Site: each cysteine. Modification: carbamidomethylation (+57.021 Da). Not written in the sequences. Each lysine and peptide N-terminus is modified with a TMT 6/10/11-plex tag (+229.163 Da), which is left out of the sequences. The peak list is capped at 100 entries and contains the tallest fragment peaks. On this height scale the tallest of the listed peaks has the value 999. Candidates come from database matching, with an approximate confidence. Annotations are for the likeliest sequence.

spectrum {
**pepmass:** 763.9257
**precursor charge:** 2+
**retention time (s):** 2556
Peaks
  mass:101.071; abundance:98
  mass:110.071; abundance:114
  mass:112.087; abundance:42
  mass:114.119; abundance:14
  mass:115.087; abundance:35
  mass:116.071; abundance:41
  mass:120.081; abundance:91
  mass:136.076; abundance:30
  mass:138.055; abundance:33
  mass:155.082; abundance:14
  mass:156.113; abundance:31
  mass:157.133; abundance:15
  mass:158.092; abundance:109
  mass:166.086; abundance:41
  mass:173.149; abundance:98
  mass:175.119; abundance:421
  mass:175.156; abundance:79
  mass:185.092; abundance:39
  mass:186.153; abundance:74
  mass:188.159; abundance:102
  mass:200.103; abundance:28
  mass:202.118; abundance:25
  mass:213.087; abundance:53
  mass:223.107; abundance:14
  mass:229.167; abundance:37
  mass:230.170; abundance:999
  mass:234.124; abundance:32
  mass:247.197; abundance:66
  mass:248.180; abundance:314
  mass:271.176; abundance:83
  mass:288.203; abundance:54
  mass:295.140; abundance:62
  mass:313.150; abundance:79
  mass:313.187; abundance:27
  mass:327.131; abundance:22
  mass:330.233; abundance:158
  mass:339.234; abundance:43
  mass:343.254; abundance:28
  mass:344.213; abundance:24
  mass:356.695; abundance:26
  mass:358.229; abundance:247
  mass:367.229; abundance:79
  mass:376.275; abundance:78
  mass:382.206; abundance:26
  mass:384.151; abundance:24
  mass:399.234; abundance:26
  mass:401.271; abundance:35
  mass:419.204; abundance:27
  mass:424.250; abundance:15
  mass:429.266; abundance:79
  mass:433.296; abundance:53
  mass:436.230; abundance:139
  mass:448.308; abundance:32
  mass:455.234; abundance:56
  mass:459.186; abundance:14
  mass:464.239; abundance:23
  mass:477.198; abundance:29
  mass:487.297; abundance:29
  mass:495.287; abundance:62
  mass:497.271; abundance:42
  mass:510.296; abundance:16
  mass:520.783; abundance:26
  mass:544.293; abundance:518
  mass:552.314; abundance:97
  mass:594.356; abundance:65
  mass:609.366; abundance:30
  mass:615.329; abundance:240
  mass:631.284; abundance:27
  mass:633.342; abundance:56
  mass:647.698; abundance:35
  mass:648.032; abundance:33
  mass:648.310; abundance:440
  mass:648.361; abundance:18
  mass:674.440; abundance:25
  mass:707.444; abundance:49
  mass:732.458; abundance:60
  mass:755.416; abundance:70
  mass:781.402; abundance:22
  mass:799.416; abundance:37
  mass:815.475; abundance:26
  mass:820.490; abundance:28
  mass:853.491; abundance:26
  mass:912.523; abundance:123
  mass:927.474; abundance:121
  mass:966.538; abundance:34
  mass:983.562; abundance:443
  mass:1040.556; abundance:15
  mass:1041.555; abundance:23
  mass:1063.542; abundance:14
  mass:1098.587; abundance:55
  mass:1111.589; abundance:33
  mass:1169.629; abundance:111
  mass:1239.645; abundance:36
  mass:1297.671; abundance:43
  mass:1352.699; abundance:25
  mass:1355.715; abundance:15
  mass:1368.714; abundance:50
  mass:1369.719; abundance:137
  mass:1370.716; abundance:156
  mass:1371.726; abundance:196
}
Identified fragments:
m/z 175.12: y1
m/z 288.20: y2
m/z 487.30: y4
m/z 815.48: y7
m/z 912.52: y8
m/z 983.56: y9
m/z 1098.59: y10
m/z 1169.63: y11
m/z 358.23: b1
m/z 429.27: b2
m/z 544.29: b3
m/z 615.33: b4
m/z 799.42: b6
m/z 927.47: b7
m/z 1040.56: b8
m/z 1111.59: b9
m/z 1239.65: b10
m/z 158.09: y1-NH3
m/z 271.18: y2-NH3
m/z 399.23: y3-NH3
m/z 966.54: y9-NH3
m/z 781.40: b6-H2O
m/z 330.23: a1
m/z 401.27: a2
m/z 755.42: prec-NH3++
m/z 295.14: internal PSQ-H2O
m/z 313.15: internal PSQ
m/z 313.19: internal QLA
m/z 497.27: internal PSQLA
m/z 101.07: immonium Q
m/z 112.09: immonium R-NH3
m/z 230.17: cleaved tag
Top hit: QADAPSQLAQIR [0.99]
PTMs: only the fixed ones | Chemical formula: C62[13C]4H112N19[15N]O21 | Calculated monoisotopic mass: 1525.8415 Da | Mass error: -3.1 ppm | Share of listed intensity explained: 53% | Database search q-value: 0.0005 | Termini: one end was not made by the enzyme

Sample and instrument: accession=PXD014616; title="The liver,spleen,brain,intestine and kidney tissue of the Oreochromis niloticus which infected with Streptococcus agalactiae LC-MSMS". Species: Oreochromis niloticus niloticus. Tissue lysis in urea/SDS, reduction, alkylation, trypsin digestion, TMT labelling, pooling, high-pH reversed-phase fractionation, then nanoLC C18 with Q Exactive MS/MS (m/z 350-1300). Proteolysis: trypsin. Fragmentation: HCD; instrument: Q Exactive.